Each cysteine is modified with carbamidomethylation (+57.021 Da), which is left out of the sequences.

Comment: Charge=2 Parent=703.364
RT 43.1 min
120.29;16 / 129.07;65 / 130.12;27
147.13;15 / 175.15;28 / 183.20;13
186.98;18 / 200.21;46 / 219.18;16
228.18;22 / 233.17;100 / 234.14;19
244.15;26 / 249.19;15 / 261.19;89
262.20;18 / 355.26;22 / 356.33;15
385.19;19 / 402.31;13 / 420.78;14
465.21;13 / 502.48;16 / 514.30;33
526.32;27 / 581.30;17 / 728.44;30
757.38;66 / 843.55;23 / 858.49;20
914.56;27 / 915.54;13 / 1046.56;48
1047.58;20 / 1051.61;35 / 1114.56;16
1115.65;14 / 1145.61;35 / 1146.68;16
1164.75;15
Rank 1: LFVSTTPSAEEPK
Reliability: very strong, 99%
Chemical formula: C63H100N14O22 | Calculated mass: 1404.7137 Da | Matched intensity: 51% | Bond coverage: 6 of 12 | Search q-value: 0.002 | Protein match: Long-chain-fatty-acid--AMP ligase FadD32 (fadD32, A0R618) | Location: 350-362 | Taxon: Mycolicibacterium smegmatis | Neutral mass: 1404.713 Da | Peptide ends: one end was not made by the enzyme | Residues whose order the peaks leave open: L1-F2, S4-T5, P7-E11
Labelled peaks: {"129.07": "y1-H2O", "147.13": "y1", "233.17": "a2", "244.15": "y2", "261.19": "b2", "355.26": "y3-H2O", "420.78": "y8-H2O²⁺", "728.44": "b7-H2O", "757.38": "y7", "858.49": "y8", "1046.56": "y10", "1047.58": "y10 isotope", "1145.61": "y11", "1146.68": "y11 isotope"}

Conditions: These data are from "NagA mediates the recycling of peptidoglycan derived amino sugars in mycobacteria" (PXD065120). This sample is of Mycolicibacterium smegmatis origin. Sample conditions: material: whole cells; medium: Middlebrook 7H9; time: mid-exponential phase (OD600 0.8); genotype: wild type. Cleaved with trypsin. Run on Orbitrap Fusion. MS2 resolution: low (0.5 m/z tolerance).